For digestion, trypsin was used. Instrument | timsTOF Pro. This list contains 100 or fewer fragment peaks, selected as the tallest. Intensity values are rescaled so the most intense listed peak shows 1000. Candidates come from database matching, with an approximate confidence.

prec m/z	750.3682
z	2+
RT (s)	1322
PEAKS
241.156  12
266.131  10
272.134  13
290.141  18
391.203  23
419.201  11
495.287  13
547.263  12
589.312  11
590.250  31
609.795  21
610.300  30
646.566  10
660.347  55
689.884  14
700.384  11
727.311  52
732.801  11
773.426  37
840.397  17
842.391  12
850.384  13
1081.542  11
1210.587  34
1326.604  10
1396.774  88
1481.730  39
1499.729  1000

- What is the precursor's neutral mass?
  By the relation M = (m/z − 1.00728) × 2, M is 1498.722 Da.

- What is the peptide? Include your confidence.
  (pyro)-QAVHQILHGQDDR
Estimated confidence: almost certain

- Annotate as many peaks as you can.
  1499.729	precursor
660.347	b_6
727.311	y_6
773.426	b_7
1210.587	b_11
590.250	y_5
610.300	y_10(2+) M+1
609.795	y_10(2+)
290.141	y_2
840.397	y_7
272.134	y_2-18
547.263	b_5
1081.542	y_9
419.201	b_4

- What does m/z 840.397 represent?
  The ion at m/z 840.397 is y_7, corresponding to the last 7 residues (LHGQDDR), charge 1+.

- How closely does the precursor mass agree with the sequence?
  The error is -3.9 ppm relative to the theoretical m/z of 750.3711.

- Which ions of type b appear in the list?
  b4, b5, b6, b7 and b11.

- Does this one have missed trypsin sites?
  None present.